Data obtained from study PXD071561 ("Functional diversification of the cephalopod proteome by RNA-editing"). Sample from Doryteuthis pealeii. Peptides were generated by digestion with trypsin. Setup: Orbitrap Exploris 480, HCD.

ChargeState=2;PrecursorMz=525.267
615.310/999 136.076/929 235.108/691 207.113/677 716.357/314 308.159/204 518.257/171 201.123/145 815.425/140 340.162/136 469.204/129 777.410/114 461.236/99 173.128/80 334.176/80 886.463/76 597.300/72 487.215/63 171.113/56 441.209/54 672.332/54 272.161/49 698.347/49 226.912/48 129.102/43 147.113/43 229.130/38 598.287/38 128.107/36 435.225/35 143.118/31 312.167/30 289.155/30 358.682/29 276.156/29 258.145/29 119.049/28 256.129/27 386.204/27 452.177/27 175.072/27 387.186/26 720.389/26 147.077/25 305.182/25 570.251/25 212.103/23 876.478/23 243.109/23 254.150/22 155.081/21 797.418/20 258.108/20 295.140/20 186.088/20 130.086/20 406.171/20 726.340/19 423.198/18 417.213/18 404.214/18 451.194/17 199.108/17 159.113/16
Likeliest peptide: YAVTPGGQEK, 0.99
Mods: none
Matched intensity: 88%
Backbone bonds with an ion: 9 of 9
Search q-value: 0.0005
Source protein: Sodium/potassium-transporting ATPase subunit alpha (A4LAB2)
Residues whose order the peaks leave open: none
Ion assignments: 129.10 -> y1-H2O; 130.09 -> y1-NH3; 136.08 -> immonium Y; 143.12 -> internal AV-CO; 147.11 -> y1; 155.08 -> internal PG; 171.11 -> internal AV; 173.13 -> internal VT-CO; 186.09 -> internal GQ; 199.11 -> internal TP; 201.12 -> internal VT; 207.11 -> a2; 212.10 -> internal PGG; 235.11 -> b2; 243.11 -> internal GGQ; 254.15 -> internal AVT-H2O; 256.13 -> internal TPG; 258.11 -> internal QE; 258.15 -> y2-H2O; 272.16 -> internal AVT; 276.16 -> y2; 308.16 -> y6(2+); 334.18 -> b3; 340.16 -> internal PGGQ; 358.68 -> y7(2+); 386.20 -> y3-H2O; 387.19 -> y3-NH3; 404.21 -> y3; 417.21 -> b4-H2O; 435.23 -> b4; 461.24 -> y4; 469.20 -> internal PGGQE; 518.26 -> y5; 597.30 -> y6-H2O; 598.29 -> y6-NH3; 615.31 -> y6; 698.35 -> y7-H2O; 716.36 -> y7; 797.42 -> y8-H2O; 815.43 -> y8; 886.46 -> y9